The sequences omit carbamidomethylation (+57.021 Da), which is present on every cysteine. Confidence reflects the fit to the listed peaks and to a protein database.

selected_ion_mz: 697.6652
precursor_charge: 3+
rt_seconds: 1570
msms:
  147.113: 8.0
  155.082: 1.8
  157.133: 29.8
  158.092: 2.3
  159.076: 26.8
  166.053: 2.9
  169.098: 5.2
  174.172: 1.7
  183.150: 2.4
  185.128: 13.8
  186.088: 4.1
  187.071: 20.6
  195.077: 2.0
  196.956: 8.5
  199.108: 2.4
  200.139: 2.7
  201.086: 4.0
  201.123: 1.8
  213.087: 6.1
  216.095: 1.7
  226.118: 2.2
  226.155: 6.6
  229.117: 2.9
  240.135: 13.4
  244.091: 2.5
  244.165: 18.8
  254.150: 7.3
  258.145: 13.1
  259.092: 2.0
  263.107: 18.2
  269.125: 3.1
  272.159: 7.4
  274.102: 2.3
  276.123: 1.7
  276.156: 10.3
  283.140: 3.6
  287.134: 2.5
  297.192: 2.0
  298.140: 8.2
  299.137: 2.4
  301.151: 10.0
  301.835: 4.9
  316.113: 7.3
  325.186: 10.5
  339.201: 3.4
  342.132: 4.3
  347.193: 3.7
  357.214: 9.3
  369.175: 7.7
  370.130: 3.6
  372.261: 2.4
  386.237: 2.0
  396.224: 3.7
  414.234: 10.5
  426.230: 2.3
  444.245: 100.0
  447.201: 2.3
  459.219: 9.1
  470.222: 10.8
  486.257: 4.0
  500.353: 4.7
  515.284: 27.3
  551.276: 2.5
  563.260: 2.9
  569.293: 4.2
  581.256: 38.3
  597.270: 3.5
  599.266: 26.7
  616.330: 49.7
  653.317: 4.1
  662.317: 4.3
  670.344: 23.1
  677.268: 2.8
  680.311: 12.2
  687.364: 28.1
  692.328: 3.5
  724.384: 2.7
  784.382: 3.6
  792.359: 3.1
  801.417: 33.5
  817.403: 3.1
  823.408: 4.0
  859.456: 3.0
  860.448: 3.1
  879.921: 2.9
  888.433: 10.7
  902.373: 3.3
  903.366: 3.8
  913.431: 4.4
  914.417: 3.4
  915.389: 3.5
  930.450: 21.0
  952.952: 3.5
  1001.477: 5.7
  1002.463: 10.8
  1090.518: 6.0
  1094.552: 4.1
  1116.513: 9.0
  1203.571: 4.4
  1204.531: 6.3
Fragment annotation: y4 (444.25); y6 (616.33); y8 (801.42); a2 (157.13); y7 (687.36); y5 (515.28); internal SA (159.08); y7-17 (670.34); y9 (930.45); internal DA (187.07); a3 (244.17); b2 (185.13); internal APA (240.14); y5^2 (258.15); b11 (888.43); b4-18 (325.19); b5 (414.23); y2 (276.16); y11 (1116.51); internal PAE (298.14); y1 (147.11); internal APAE (369.18); b3 (272.16); b3-18 (254.15); internal DAE (316.11); y10 (1001.48); internal AP (169.10); y9-17 (913.43); internal NA (186.09); internal AE (201.09); y3 (347.19); b5-18 (396.22); y8-17 (784.38); a11 (860.45); internal NAT-18 (269.13); b10 (817.40); internal NAT (287.13); internal EN (244.09); internal NA-28 (158.09); internal ASD (274.10); y4-18 (426.23); a5 (386.24); internal LS (201.12)
Top candidate: ALSAASTTGGASDAENATAPAEK, very strong, 99%
Chemical formula: C84H139N25O37 | Precursor mass error: -1.2 ppm | Backbone bonds with an ion: 16 of 22 | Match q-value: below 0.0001 | Protein: calcium/calmodulin-dependent protein kinase (SMACR_04619, A0A8S9A796) | Location: 346-368 | Species: Sordaria macrospora | Precursor neutral mass: 2089.974 Da | Residues whose order the peaks leave open: A1-L2, S6-G10

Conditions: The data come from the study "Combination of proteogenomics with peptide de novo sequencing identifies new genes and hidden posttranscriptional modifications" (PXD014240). Sample: Sordaria macrospora. Experimental condition: strain: R19027 (wild type); genotype: wild type; genome: PRJNA391581; material: mycelium; time: 7 days; medium: BMM liquid medium; method: trypsin digestion, pH 8. Digestion of the proteins employed trypsin.